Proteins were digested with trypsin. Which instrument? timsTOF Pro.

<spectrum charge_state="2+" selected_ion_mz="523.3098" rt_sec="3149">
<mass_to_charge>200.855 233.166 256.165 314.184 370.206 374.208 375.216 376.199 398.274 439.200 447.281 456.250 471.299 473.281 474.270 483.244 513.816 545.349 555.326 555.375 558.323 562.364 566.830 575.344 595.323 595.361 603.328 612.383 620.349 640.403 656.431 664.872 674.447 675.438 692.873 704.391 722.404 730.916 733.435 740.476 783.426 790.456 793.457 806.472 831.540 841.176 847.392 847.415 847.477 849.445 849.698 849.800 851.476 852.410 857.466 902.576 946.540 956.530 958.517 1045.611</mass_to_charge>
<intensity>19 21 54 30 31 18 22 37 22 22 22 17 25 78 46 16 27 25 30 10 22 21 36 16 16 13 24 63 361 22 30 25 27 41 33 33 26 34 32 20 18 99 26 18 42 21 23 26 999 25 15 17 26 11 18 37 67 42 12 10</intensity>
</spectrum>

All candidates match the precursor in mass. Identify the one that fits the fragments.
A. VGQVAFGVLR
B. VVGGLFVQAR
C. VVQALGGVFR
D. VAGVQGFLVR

The answer is B. Matched fragment ions of the b and y series: 1 for A, 8 for B, 2 for C and 1 for D.

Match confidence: 0.99
Peak annotations:
374.208 → y3 +QAR
473.281 → y4 +V
620.349 → y5 +F
733.435 → y6 +L
790.456 → y7 +G
847.477 → y8 +G
946.540 → y9 +V
256.165 → b3 +VVG
456.250 → y4-NH3
603.328 → y5-NH3
555.326 → b6-H2O
783.426 → b8-NH3
1045.611 → precursor